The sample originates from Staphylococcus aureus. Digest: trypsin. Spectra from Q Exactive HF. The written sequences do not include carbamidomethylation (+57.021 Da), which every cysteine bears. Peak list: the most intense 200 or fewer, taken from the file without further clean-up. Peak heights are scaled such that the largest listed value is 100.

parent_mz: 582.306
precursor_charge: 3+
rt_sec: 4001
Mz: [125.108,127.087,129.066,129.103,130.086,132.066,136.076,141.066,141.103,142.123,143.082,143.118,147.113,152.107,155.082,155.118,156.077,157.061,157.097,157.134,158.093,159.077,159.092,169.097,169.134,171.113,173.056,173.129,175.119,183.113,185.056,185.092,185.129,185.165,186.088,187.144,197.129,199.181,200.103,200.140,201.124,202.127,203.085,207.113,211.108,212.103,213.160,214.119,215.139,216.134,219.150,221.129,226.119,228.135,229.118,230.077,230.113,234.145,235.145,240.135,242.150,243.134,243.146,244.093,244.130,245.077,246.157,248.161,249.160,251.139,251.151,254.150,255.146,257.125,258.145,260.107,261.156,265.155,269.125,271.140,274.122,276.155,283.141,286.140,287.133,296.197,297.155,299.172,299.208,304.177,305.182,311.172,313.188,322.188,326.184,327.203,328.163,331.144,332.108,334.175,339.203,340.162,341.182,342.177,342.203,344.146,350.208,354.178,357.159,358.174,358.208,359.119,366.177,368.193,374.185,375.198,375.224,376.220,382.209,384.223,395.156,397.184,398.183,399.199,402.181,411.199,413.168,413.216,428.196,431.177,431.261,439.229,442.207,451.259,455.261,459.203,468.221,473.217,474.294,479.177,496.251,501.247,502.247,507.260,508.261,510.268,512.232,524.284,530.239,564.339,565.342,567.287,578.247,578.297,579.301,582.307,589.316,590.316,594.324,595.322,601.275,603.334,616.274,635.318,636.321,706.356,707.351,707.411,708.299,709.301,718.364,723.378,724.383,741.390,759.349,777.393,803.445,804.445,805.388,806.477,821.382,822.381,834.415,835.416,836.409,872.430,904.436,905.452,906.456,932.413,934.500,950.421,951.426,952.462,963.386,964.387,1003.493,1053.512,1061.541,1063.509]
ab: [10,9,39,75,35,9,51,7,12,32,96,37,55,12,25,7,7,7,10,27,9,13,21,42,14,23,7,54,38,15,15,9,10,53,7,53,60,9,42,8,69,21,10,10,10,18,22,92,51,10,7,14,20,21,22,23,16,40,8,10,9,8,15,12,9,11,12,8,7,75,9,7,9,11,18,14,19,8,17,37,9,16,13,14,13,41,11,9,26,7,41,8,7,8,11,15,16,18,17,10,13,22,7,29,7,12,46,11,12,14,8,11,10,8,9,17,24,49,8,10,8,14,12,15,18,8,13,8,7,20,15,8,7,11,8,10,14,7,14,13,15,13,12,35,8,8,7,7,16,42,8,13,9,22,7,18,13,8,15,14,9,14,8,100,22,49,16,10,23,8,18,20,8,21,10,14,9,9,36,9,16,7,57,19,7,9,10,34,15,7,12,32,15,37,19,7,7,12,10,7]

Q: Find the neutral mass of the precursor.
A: 1743.896 Da, from (m/z − 1.00728) × 3.

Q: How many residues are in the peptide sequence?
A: 22 residues.

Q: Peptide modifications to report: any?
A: None.

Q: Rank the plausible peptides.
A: AAAIGAGTAGVAGAAGAMAASK - near certain

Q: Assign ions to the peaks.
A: {"147.11": "y1", "234.15": "y2", "305.18": "y3", "376.22": "y4", "507.26": "y5", "578.30": "y6", "635.32": "y7", "706.36": "y8", "777.39": "y9", "834.42": "y10", "905.45": "y11", "1061.54": "y13", "143.08": "b2", "214.12": "b3", "327.20": "b4", "384.22": "b5", "455.26": "b6", "741.39": "b10", "129.10": "y1-H2O", "130.09": "y1-NH3", "216.13": "y2-H2O", "358.21": "y4-H2O", "723.38": "b10-H2O", "299.21": "a4", "582.31": "p(3+)", "186.09": "int(GAG)", "200.10": "int(AGA)", "212.10": "int(AGT-H2O)", "228.14": "int(AGV)", "230.11": "int(AGT)", "242.15": "int(AIG)", "257.13": "int(GAAG)", "260.11": "int(GAM)", "271.14": "int(AGAA)", "274.12": "int(AMA)", "287.13": "int(GAGT)", "299.17": "int(IGAG)", "313.19": "int(AAIG)", "331.14": "int(AGAM)", "508.26": "y5 iso1", "579.30": "y6 iso1", "636.32": "y7 iso1", "724.38": "b10-H2O iso1", "835.42": "y10 iso1", "906.46": "y11 iso1"}
Further peaks fit a co-eluting peptide: VIELSMDEAR [z=2] - y1 175.12, b2 213.16, y2 246.16, b3 342.20, y3 375.20, y6 708.30, y7 821.38, y8 950.42, y9 1063.51